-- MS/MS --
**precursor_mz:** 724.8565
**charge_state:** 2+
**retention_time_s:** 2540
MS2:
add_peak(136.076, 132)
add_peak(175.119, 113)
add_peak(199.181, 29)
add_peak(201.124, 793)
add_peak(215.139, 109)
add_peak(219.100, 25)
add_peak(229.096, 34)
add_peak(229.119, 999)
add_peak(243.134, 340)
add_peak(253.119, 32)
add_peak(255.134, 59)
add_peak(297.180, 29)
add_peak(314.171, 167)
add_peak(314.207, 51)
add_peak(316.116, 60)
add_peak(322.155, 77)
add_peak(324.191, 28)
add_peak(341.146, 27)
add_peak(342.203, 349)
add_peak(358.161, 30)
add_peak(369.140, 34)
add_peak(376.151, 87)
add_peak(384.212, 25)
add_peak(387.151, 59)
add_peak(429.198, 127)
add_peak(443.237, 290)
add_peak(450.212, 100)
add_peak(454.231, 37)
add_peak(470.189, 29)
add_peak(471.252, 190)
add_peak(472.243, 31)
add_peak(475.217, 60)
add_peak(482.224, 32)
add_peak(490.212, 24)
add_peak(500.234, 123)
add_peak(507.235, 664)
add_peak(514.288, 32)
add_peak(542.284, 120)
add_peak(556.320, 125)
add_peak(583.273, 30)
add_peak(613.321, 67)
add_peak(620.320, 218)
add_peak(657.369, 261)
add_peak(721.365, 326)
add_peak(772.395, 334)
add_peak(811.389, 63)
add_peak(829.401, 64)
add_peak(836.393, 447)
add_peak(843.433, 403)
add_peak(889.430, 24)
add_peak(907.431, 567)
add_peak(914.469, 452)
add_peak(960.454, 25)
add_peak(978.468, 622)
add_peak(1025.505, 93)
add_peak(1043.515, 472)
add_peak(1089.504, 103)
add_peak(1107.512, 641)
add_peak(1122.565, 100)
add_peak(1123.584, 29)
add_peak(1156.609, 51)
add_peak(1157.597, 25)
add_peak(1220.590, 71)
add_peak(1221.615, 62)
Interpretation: DLIEAADTIGQM(+15.99)R
Confidence in the match: 0.99
Modifications: oxidation on M12; Calculated mass: 1447.6977 Da; Bonds covered: 11 of 12; Species: Homo sapiens; Stretches of unproven order: D1-L2
Interpreted peaks:
y1	175.12
a2	201.12
internal TI	215.14
b2	229.12
internal IE	243.13
internal IEA	314.17
a3	314.21
y2	322.16
b3-H2O	324.19
b3	342.20
internal EAAD	387.15
y4-CH4SO	443.24
y3	450.21
y4-NH3	490.21
y4	507.24
a5	514.29
b5	542.28
y5-CH4SO	556.32
b6	613.32
y5	620.32
y6-CH4SO	657.37
y6	721.37
y7-CH4SO	772.40
b8-H2O	811.39
b8	829.40
y7	836.39
y8-CH4SO	843.43
y8	907.43
y9-CH4SO	914.47
y9-H2O	960.45
y9	978.47
y10-CH4SO	1043.52
y10-H2O	1089.50
y10	1107.51
y11	1220.59

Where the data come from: The sample was prepared from Homo sapiens. Peptides were produced with trypsin as the protease. The method of fragmentation was HCD.